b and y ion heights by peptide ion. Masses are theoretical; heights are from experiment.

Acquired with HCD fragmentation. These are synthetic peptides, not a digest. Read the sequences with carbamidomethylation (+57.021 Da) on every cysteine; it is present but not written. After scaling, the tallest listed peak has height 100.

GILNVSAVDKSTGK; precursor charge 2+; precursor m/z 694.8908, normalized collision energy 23
(147.113,10) "y1"
(171.113,13) "b2"
(204.134,9) "y2"
(284.197,16) "b3"
(305.182,5) "y3"
(392.214,9) "y4"
(398.240,19) "b4"
(446.740,1) "y9++"
(496.275,3) "y10++"
(497.308,30) "b5"
(520.309,17) "y5"
(553.296,44) "y11++"
(584.340,6) "b6"
(609.838,100) "y12++"
(635.336,15) "y6"
(655.377,4) "b7"
(666.380,5) "y13++"
(734.404,16) "y7"
(754.446,4) "b8"
(805.441,18) "y8"
(869.473,6) "b9"
(892.473,83) "y9"
(991.542,18) "y10"
(997.568,1) "b10"
(1084.600,3) "b11"
(1105.585,20) "y11"
(1185.647,4) "b12"
(1218.669,5) "y12"
(1242.669,3) "b13"

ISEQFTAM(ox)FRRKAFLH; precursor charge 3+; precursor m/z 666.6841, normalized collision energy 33
(156.077,100) "y1"
(201.123,23) "b2"
(269.161,5) "y2"
(330.166,2) "b3"
(458.225,2) "b4"
(611.337,4) "y9++"
(615.361,3) "y5"
(646.856,4) "y10++"
(697.380,14) "y11++"
(770.914,30) "y12++"
(834.943,23) "y13++"
(865.446,7) "b14++"
(899.464,34) "y14++"
(921.988,5) "b15++"
(942.981,74) "y15++"

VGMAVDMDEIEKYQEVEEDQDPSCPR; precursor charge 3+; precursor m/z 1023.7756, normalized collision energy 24
(157.097,2) "b2"
(175.119,3) "y1"
(272.172,27) "y2"
(288.138,14) "b3"
(308.647,3) "y5++"
(359.175,36) "b4"
(430.190,1) "y7++"
(432.202,8) "y3"
(458.243,18) "b5"
(519.234,3) "y4"
(552.225,2) "y9++"
(573.270,10) "b6"
(616.287,100) "y5"
(616.746,2) "y10++"
(666.280,3) "y11++"
(704.311,6) "b7"
(730.802,2) "y12++"
(731.314,26) "y6"
(741.336,2) "b13++"
(794.831,3) "y13++"
(805.365,9) "b14++"
(819.338,5) "b8"
(859.373,19) "y7"
(869.887,18) "b15++"
(876.362,2) "y14++"
(919.421,9) "b16++"
(940.410,9) "y15++"
(948.380,5) "b9"
(974.400,27) "y8"
(983.942,10) "b17++"
(1004.931,9) "y16++"
(1048.464,4) "b18++"
(1061.464,14) "b10"
(1061.473,14) "y17++"
(1103.442,29) "y9"
(1105.977,4) "b19++"
(1125.995,5) "y18++"
(1170.006,3) "b20++"
(1183.508,15) "y19++"
(1190.507,9) "b11"
(1227.520,12) "b21++"
(1232.485,39) "y10"
(1249.028,15) "y20++"
(1306.542,46) "y21++"
(1318.602,5) "b12"
(1331.553,15) "y11"
(1356.076,21) "y22++"
(1391.595,12) "y23++"
(1399.578,2) "b24++"
(1460.596,9) "y12"
(1481.665,5) "b13"
(1485.625,4) "y25++"
(1588.654,3) "y13"
(1609.724,5) "b14"
(1738.766,5) "b15"
(1751.718,3) "y14"
(1837.835,4) "b16"

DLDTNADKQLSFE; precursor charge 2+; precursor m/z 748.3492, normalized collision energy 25
(148.060,28) "y1"
(229.118,25) "b2"
(295.129,100) "y2"
(344.145,21) "b3"
(382.161,25) "y3"
(445.193,14) "b4"
(495.245,6) "y4"
(501.230,5) "b9++"
(526.256,1) "y9++"
(557.772,5) "b10++"
(559.236,5) "b5"
(576.780,2) "y10++"
(601.288,12) "b11++"
(623.304,3) "y5"
(630.273,15) "b6"
(634.294,2) "y11++"
(674.823,3) "b12++"
(745.300,6) "b7"
(751.398,7) "y6"
(866.425,16) "y7"
(873.395,4) "b8"
(937.463,15) "y8"
(1001.453,16) "b9"
(1051.505,16) "y9"
(1114.537,29) "b10"
(1152.553,10) "y10"
(1201.570,27) "b11"
(1267.580,10) "y11"
(1348.638,2) "b12"

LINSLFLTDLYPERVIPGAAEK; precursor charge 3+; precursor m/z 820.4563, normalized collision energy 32
(147.113,30) "y1"
(227.175,20) "b2"
(276.155,12) "y2"
(341.218,19) "b3"
(347.193,15) "y3"
(428.250,16) "b4"
(572.304,100) "y6"
(583.830,10) "y11++"
(665.362,19) "y12++"
(721.904,31) "y13++"
(779.417,31) "y14++"
(940.557,10) "y9"
(1166.653,44) "y11"
(1329.716,17) "y12"
(1442.800,11) "y13"
(1557.827,12) "y14"

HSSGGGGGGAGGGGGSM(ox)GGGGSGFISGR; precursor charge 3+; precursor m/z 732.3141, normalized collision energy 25
(175.119,11) "y1"
(225.098,10) "b2"
(232.140,18) "y2"
(319.172,92) "y3"
(327.633,6) "b9++"
(363.152,12) "b10++"
(369.152,5) "b4"
(391.662,5) "b11++"
(420.173,14) "b12++"
(432.257,34) "y4"
(448.684,18) "b13++"
(477.195,23) "b14++"
(483.195,5) "b6"
(505.705,20) "b15++"
(540.216,38) "b7"
(549.221,11) "b16++"
(549.753,22) "y12++"
(579.325,9) "y5"
(593.269,24) "y13++"
(597.238,16) "b8"
(621.780,12) "y14++"
(622.739,14) "b17++"
(636.346,39) "y6"
(650.291,12) "y15++"
(651.250,13) "b18++"
(654.259,14) "b9"
(678.802,18) "y16++"
(679.761,15) "b19++"
(707.312,33) "y17++"
(725.296,50) "b10"
(735.823,28) "y18++"
(771.342,6) "y19++"
(780.400,30) "y8"
(782.318,33) "b11"
(808.809,8) "b23++"
(837.421,48) "y9"
(839.339,29) "b12"
(882.343,13) "b24++"
(894.443,42) "y10"
(896.361,30) "b13"
(951.464,100) "y11"
(953.382,24) "b14"
(1010.403,29) "b15"
(1097.436,25) "b16"
(1098.500,21) "y12"

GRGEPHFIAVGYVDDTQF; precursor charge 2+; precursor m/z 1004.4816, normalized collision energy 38
(166.086,15) "y1"
(214.130,8) "b2"
(294.145,8) "y2"
(400.194,59) "b4"
(483.251,100) "b9++"
(497.247,10) "b5"
(532.785,13) "b10++"
(561.296,34) "b11++"
(634.306,52) "b6"
(642.828,10) "b12++"
(781.374,41) "b7"
(894.458,29) "b8"
(965.495,34) "b9"
(1064.564,15) "b10"
(1121.585,22) "b11"
(1284.648,10) "b12"
(1498.744,11) "b14"
(1613.771,17) "b15"

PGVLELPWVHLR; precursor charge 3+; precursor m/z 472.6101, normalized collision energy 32
(155.081,37) "b2"
(175.119,21) "y1"
(213.135,9) "y3++"
(254.150,31) "b3"
(288.203,12) "y2"
(367.234,18) "b4"
(404.235,69) "y6++"
(425.262,44) "y3"
(460.777,11) "y7++"
(496.277,31) "b5"
(524.330,66) "y4"
(581.840,7) "y9++"
(609.361,26) "b6"
(710.410,54) "y5"
(807.462,100) "y6"
(920.547,8) "y7"
(1049.589,8) "y8"

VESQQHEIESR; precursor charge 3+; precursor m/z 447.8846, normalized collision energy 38
(175.119,62) "y1"
(229.118,22) "b2"
(262.151,92) "y2"
(385.693,34) "y6++"
(391.194,36) "y3"
(504.278,70) "y4"
(557.268,18) "y9++"
(633.320,81) "y5"
(770.379,100) "y6"
(898.438,39) "y7"

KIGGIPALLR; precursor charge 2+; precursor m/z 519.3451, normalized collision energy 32
(175.119,5) "y1"
(242.186,5) "b2"
(285.192,1) "y5++"
(288.203,1) "y2"
(299.208,1) "b3"
(356.229,1) "b4"
(401.287,1) "y3"
(455.298,1) "y9++"
(469.313,6) "b5"
(472.324,1) "y4"
(569.377,36) "y5"
(637.403,1) "b7"
(682.461,3) "y6"
(739.482,6) "y7"
(750.487,1) "b8"
(796.504,100) "y8"
(863.571,1) "b9"
(909.588,39) "y9"

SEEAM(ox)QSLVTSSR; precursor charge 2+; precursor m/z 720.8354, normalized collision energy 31
(175.119,16) "y1"
(217.082,61) "b2"
(262.151,13) "y2"
(346.124,44) "b3"
(349.183,28) "y3"
(417.162,23) "b4"
(450.231,100) "y4"
(512.758,11) "y9++"
(548.277,6) "y10++"
(549.299,57) "y5"
(564.197,9) "b5"
(612.798,6) "y11++"
(662.383,36) "y6"
(749.415,83) "y7"
(779.288,7) "b7"
(877.474,79) "y8"
(892.372,5) "b8"
(1024.509,40) "y9"
(1095.546,26) "y10"
(1224.589,11) "y11"